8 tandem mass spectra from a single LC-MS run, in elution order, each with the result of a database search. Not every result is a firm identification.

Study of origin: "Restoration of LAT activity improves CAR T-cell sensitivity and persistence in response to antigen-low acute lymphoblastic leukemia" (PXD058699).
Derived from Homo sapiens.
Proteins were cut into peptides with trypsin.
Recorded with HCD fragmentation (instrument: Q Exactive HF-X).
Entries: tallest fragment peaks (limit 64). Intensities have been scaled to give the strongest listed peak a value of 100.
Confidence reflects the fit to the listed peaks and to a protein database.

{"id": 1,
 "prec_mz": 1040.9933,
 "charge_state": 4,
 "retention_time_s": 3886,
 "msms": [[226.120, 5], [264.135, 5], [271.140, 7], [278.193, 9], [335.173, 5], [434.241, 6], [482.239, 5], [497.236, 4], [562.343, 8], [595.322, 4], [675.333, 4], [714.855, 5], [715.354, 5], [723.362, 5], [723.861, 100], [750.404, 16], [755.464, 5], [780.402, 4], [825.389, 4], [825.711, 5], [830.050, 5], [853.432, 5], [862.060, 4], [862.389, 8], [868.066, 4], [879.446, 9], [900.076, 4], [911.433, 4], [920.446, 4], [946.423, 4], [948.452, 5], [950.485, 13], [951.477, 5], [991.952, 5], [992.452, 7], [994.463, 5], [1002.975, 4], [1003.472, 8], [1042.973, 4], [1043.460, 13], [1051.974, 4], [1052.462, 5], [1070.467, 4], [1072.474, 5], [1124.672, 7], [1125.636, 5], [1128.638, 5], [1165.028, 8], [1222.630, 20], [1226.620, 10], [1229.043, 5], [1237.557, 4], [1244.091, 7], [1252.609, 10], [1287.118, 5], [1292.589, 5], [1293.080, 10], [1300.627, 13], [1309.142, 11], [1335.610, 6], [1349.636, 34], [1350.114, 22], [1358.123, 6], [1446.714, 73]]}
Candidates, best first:
* QYEGPLHHYR(+6.02)PQQES(+79.97)PSPQQQLPPSSQAEGMGQVPR(+6.02): 0.45
* QYEGPLHHYR(+6.02)PQQESPS(+79.97)PQQQLPPSSQAEGMGQVPR(+6.02): 0.40
From protein: Nuclear receptor corepressor 1 (NCOR1, O75376) | Location: 2009-2044 | Observed mass: 4159.944 Da
Annotated peaks (first sequence): 226.120 -> PQ internal, 264.135 -> a(2), 278.193 -> y(2), 482.239 -> PQQQ internal, 497.236 -> PPSSQ internal, 562.343 -> y(5), 595.322 -> PQQQL internal, 675.333 -> y(13)++, 714.855 -> y(14)-H2O++, 715.354 -> y(14)-NH3++, 723.861 -> y(14)++, 750.404 -> y(7), 780.402 -> y(15)++, 825.389 -> b(7), 868.066 -> b(21)+++, 879.446 -> y(8), 950.485 -> y(9), 1051.974 -> b(17)-H2O++, 1052.462 -> b(17)-NH3++, 1229.043 -> b(20)-NH3++, 1237.557 -> b(20)++, 1252.609 -> y(12), 1292.589 -> b(21)-H2O++, 1293.080 -> b(21)-NH3++, 1309.142 -> b(22)-H3PO4++, 1358.123 -> b(22)++, 1446.714 -> y(14)

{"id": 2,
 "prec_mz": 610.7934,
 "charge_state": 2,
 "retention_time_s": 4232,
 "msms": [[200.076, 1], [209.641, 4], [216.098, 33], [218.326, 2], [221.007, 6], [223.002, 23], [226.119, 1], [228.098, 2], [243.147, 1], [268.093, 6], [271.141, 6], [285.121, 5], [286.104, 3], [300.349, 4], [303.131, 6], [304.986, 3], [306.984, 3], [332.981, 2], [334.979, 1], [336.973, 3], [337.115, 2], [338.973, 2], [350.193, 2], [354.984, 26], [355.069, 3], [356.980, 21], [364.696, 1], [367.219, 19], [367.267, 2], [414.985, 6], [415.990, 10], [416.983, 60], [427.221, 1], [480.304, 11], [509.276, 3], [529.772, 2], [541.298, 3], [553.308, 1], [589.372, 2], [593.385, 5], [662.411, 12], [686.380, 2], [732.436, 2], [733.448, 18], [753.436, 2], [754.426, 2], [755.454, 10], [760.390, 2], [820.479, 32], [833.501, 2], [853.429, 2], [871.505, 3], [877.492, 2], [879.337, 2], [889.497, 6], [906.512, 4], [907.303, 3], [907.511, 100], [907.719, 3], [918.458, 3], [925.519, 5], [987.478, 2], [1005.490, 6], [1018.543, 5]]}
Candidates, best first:
* SQSSAS(+79.97)LIWR(+6.02): 0.99
Calculated monoisotopic mass: 1219.5694 Da | Explained intensity: 49% | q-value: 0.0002 | From protein: A-kinase anchor protein 9 (AKAP9, Q99996) | Location: 1763-1772 | Observed mass: 1219.572 Da
Annotated peaks: 216.098 -> b(2), 285.121 -> b(3)-H2O, 286.104 -> b(3)-NH3, 303.131 -> b(3), 350.193 -> y(2)-NH3, 367.219 -> y(2), 480.304 -> y(3), 593.385 -> y(4), 662.411 -> y(5)-H3PO4, 733.448 -> y(6)-H3PO4, 760.390 -> y(5), 820.479 -> y(7)-H3PO4, 907.511 -> y(8)-H3PO4, 918.458 -> y(7), 987.478 -> y(8)-H2O, 1005.490 -> y(8)

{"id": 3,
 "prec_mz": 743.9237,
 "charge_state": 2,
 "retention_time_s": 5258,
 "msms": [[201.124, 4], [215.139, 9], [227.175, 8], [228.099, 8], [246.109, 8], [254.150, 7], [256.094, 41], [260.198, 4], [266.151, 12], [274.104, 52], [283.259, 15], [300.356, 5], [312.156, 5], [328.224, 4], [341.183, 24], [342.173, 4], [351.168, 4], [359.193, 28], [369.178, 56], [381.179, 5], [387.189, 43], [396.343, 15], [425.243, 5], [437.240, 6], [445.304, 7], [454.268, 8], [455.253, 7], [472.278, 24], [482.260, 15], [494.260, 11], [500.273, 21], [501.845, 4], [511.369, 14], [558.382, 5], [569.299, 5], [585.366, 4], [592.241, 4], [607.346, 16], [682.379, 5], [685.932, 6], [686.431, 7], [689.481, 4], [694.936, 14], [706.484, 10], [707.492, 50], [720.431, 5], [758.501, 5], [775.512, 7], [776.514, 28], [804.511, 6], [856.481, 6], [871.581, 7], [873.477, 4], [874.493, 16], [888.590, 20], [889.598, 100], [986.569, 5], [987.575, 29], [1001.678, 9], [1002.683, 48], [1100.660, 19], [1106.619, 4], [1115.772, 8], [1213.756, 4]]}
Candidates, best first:
* SLADILDPS(+79.97)VK(+4.03)IK(+4.03): 0.85
Calculated monoisotopic mass: 1485.8295 Da | Explained intensity: 52% | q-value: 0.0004 | From protein: Protein Shroom2 (SHROOM2, Q13796) | Location: 1329-1341 | Observed mass: 1485.833 Da
Annotated peaks: 201.124 -> b(2), 227.175 -> IL internal, 254.150 -> b(3)-H2O, 359.193 -> a(4), 369.178 -> b(4)-H2O, 387.189 -> b(4), 396.343 -> y(3), 445.304 -> y(8)-H3PO4++, 472.278 -> a(5), 482.260 -> b(5)-H2O, 500.273 -> b(5), 501.845 -> y(9)-H3PO4++, 694.936 -> precursor-H3PO4++, 776.514 -> y(7)-H3PO4, 856.481 -> y(7)-H2O, 874.493 -> y(7), 889.598 -> y(8)-H3PO4, 987.575 -> y(8), 1002.683 -> y(9)-H3PO4, 1100.660 -> y(9)

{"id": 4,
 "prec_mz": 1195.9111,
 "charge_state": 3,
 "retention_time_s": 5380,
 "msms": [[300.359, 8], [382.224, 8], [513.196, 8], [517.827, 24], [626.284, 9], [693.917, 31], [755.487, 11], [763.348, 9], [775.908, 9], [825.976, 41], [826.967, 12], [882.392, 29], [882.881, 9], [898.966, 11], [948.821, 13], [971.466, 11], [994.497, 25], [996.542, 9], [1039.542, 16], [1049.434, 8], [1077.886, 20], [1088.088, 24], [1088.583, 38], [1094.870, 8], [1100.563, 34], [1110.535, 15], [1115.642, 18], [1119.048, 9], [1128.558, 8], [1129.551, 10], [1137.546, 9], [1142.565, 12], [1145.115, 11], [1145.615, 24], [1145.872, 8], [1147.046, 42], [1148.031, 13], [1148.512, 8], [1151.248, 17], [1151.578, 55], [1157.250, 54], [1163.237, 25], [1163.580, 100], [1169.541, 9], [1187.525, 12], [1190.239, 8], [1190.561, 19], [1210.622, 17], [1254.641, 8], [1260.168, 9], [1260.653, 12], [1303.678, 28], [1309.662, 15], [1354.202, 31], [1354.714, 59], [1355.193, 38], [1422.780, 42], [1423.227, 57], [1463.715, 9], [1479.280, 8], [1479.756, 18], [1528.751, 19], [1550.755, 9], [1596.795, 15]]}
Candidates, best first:
* T(+79.97)SSDSALHTSVMNPSPQDTYPGPTPPSILPSR(+6.02)R(+6.02): 0.30
* TS(+79.97)SDSALHTSVMNPSPQDTYPGPTPPSILPSR(+6.02)R(+6.02): 0.20
* TSS(+79.97)DSALHTSVMNPSPQDTYPGPTPPSILPSR(+6.02)R(+6.02): 0.20
* TSSDS(+79.97)ALHTSVMNPSPQDTYPGPTPPSILPSR(+6.02)R(+6.02): 0.15
From protein: CREB-regulated transcription coactivator 2 (CRTC2, Q53ET0) | Location: 169-201 | Observed mass: 3584.711 Da
Annotated peaks (first sequence): 517.827 -> y(9)++, 626.284 -> PSPQDT internal, 693.917 -> y(13)++, 825.976 -> y(15)++, 882.392 -> b(9)-H3PO4, 1039.542 -> y(19)++, 1088.088 -> y(20)++, 1088.583 -> y(20)++ 13C, 1145.115 -> y(21)++, 1145.615 -> y(21)++ 13C, 1163.237 -> precursor-H3PO4+++, 1163.580 -> precursor-H3PO4+++ 13C, 1190.239 -> precursor-NH3+++, 1210.622 -> y(22)++, 1260.168 -> y(23)++, 1303.678 -> y(24)++, 1354.202 -> y(25)++, 1354.714 -> y(25)++ 13C, 1479.280 -> y(27)++

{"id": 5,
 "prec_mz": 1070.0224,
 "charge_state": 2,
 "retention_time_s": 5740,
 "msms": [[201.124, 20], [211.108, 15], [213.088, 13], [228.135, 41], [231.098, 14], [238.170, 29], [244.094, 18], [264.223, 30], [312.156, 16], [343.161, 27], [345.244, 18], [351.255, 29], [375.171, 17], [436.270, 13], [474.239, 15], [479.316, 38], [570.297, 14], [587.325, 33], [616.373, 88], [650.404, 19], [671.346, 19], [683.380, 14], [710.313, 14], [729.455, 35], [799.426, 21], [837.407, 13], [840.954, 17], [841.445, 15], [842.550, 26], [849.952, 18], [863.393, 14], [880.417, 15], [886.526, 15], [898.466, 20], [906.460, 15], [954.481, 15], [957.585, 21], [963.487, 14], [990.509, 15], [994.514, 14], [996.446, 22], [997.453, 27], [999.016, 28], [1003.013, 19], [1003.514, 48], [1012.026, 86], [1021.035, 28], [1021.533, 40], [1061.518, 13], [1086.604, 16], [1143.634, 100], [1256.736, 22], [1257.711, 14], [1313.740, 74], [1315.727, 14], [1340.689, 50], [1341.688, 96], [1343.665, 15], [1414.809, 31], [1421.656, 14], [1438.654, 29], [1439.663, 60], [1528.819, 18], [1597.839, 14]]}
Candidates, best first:
* VQDTS(+79.97)NTGLGEDIIHQLSK(+4.03): 0.90
* VQDT(+79.97)SNTGLGEDIIHQLSK(+4.03): 0.05
Calculated monoisotopic mass: 2138.0195 Da | Explained intensity: 45% | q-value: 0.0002 | From protein: WD repeat-containing protein 75 (WDR75, Q8IWA0) | Location: 792-810 | Observed mass: 2138.030 Da
Annotated peaks (first sequence): 201.124 -> LS internal, 211.108 -> b(2)-NH3, 228.135 -> b(2), 238.170 -> y(2), 244.094 -> QD internal, 343.161 -> b(3), 351.255 -> y(3), 479.316 -> y(4), 616.373 -> y(5), 729.455 -> y(6), 799.426 -> y(15)-H3PO4++, 842.550 -> y(7), 849.952 -> y(16)-H3PO4++, 957.585 -> y(8), 1021.035 -> precursor-H3PO4++, 1021.533 -> precursor-H3PO4++ 13C, 1061.518 -> precursor-NH3++, 1086.604 -> y(9), 1143.634 -> y(10), 1256.736 -> y(11), 1313.740 -> y(12), 1414.809 -> y(13), 1528.819 -> y(14), 1597.839 -> y(15)-H3PO4

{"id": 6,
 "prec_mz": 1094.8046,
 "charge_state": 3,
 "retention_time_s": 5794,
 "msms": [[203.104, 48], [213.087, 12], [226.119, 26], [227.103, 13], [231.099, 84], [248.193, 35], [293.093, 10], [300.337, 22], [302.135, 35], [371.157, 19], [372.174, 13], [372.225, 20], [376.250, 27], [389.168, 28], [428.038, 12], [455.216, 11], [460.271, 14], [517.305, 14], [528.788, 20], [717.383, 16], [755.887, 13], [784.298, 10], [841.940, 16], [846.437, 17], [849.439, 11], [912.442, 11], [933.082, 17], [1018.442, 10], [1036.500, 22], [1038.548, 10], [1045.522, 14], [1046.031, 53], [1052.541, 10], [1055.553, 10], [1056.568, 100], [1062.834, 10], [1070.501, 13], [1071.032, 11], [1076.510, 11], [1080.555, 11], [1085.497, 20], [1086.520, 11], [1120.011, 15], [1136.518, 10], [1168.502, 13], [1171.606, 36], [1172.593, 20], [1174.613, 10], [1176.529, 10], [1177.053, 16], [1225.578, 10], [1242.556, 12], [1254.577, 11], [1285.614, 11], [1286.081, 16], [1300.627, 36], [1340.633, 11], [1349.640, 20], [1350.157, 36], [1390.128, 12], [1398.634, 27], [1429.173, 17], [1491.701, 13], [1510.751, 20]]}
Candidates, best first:
* TEASPESMLS(+79.97)PS(+79.97)HGSNPIEDPLEAETQHK(+4.03): 0.50
* TEASPESMLS(+79.97)PSHGS(+79.97)NPIEDPLEAETQHK(+4.03): 0.35
From protein: Bromodomain-containing protein 8 (BRD8, Q9H0E9) | Location: 576-604 | Observed mass: 3281.392 Da
Annotated peaks (first sequence): 203.104 -> a(2), 213.087 -> b(2)-H2O, 227.103 -> PE internal, 231.099 -> b(2), 302.135 -> b(3), 371.157 -> b(4)-H2O, 389.168 -> b(4), 455.216 -> PIED internal, 517.305 -> y(4), 528.788 -> y(9)++, 717.383 -> y(6), 755.887 -> y(13)++, 846.437 -> y(7), 1036.500 -> y(19)-H3PO4++, 1038.548 -> y(9)-H2O, 1056.568 -> y(9), 1085.497 -> y(19)++, 1120.011 -> y(20)-H3PO4++, 1171.606 -> y(10), 1300.627 -> y(11), 1398.634 -> y(25)-H3PO4++

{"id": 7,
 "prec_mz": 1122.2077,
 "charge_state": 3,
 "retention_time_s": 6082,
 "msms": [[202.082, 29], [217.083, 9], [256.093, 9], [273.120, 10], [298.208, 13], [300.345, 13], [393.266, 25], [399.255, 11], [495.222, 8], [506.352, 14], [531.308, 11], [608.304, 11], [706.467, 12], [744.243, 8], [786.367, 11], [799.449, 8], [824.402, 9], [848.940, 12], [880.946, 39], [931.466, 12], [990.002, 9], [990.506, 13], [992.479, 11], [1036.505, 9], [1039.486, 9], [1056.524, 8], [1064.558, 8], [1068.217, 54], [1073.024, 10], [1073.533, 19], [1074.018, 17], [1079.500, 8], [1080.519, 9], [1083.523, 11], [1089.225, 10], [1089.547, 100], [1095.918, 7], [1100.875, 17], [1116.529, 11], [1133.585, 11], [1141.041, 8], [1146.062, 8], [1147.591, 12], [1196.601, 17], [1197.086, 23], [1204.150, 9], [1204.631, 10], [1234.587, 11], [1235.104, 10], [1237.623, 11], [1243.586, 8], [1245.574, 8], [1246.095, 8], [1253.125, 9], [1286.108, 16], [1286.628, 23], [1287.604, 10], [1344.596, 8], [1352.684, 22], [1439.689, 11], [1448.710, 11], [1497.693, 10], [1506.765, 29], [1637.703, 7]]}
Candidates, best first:
* TDSLFVLPSR(+6.02)DDAT(+79.97)PVR(+6.02)DEPM(+15.99)DAESITFK(+4.03): 0.70
* TDS(+79.97)LFVLPSR(+6.02)DDATPVR(+6.02)DEPM(+15.99)DAESITFK(+4.03): 0.10
* TDSLFVLPS(+79.97)R(+6.02)DDATPVR(+6.02)DEPM(+15.99)DAESITFK(+4.03): 0.05
From protein: E3 ubiquitin-protein ligase RBBP6 (RBBP6, Q7Z6E9) | Location: 971-999 | Observed mass: 3363.601 Da
Annotated peaks (first sequence): 217.083 -> b(2), 298.208 -> y(2), 399.255 -> y(3), 799.449 -> y(7), 848.940 -> y(15)-CH4SO++, 880.946 -> y(15)++, 1089.547 -> precursor-H3PO4+++, 1100.875 -> precursor-CH4SO+++, 1116.529 -> precursor-NH3+++, 1234.587 -> b(22)-H3PO4++, 1286.108 -> y(22)-H2O++, 1287.604 -> y(11), 1352.684 -> b(12), 1506.765 -> b(14)-H3PO4

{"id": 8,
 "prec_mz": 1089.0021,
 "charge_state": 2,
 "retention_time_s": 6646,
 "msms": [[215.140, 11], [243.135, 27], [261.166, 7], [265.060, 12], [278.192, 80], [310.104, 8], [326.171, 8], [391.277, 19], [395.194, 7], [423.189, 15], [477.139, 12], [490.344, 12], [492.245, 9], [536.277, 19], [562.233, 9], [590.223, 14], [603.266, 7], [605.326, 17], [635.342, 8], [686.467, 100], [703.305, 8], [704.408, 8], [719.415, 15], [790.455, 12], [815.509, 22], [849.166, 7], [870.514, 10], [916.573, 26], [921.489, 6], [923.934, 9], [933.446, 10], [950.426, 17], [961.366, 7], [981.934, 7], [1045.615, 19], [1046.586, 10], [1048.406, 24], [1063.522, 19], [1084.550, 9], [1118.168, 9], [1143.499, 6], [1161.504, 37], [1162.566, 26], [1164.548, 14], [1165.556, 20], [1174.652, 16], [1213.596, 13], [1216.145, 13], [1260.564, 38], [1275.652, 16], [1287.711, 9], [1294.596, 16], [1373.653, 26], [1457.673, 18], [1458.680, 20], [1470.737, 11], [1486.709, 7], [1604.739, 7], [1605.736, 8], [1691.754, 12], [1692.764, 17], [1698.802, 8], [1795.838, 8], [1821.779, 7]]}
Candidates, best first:
* LTPS(+79.97)PDIIVLSDNEASS(+79.97)PR(+6.02): 0.95
Calculated monoisotopic mass: 2175.9797 Da | Explained intensity: 37% | From protein: Transcriptional repressor p66-beta (GATAD2B, Q8WXI9) | Location: 119-137 | Observed mass: 2175.990 Da
Annotated peaks: 215.140 -> b(2), 261.166 -> y(2)-NH3, 278.192 -> y(2), 326.171 -> PDI internal, 477.139 -> PS(+79.97)PD internal, 590.223 -> PS(+79.97)PDI internal, 603.266 -> y(5), 703.305 -> PS(+79.97)PDII internal, 950.426 -> y(9)-H3PO4, 961.366 -> y(8), 981.934 -> y(17)++, 1048.406 -> y(9), 1063.522 -> y(10)-H3PO4, 1143.499 -> y(10)-H2O, 1161.504 -> y(10), 1162.566 -> y(11)-H3PO4, 1260.564 -> y(11), 1275.652 -> y(12)-H3PO4, 1373.653 -> y(12), 1486.709 -> y(13), 1698.802 -> y(15)